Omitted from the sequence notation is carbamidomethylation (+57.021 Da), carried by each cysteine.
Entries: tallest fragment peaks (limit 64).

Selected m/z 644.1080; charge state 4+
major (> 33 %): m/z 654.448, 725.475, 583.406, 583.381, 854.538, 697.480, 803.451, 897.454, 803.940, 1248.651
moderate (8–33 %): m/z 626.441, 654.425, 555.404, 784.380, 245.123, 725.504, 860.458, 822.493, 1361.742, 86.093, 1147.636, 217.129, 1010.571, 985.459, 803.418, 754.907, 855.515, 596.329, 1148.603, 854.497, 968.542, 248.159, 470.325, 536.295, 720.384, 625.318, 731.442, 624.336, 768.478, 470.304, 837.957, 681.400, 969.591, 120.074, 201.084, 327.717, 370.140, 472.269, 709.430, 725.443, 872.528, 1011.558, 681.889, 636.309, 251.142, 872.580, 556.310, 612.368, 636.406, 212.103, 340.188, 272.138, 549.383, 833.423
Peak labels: 248.159 (y2); 624.336 (y5); 784.380 (y6); 897.454 (y7); 1248.651 (y10); 1361.742 (y11); 754.907 (y12++); 803.418 (y13++); 860.458 (y14++); 470.304 (b4); 583.381 (b5); 654.425 (b6); 327.717 (b6++); 725.475 (b7); 854.497 (b8); 968.542 (b9)
Suggested sequence: RVLTLAAENPFLTHLICTFQTK - 0.99
Mods: only the fixed ones
Calculated mass: 2572.3836 Da
Precursor error: +7.5 ppm
Share of listed intensity explained: 31%
Bond coverage: 13 of 21
From protein: Protein kinase C delta type (PRKCD, Q05655)
Protein's organism: Homo sapiens
Precursor neutral mass: 2572.403 Da
Residues whose order the peaks leave open: R1-T4, T13-L15, T18-Q20, T21-K22

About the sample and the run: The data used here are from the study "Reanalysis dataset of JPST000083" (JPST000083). The sample was prepared from Homo sapiens. iPSC protein digest analysed without prefractionation on a two-meter monolithic silica C18 capillary column coupled to a TripleTOF 5600; data searched with ProteinPilot, X!Tandem and Comet against UniProt/Swiss-Prot human. Protein digestion was performed with trypsin. Acquired on TripleTOF 5600.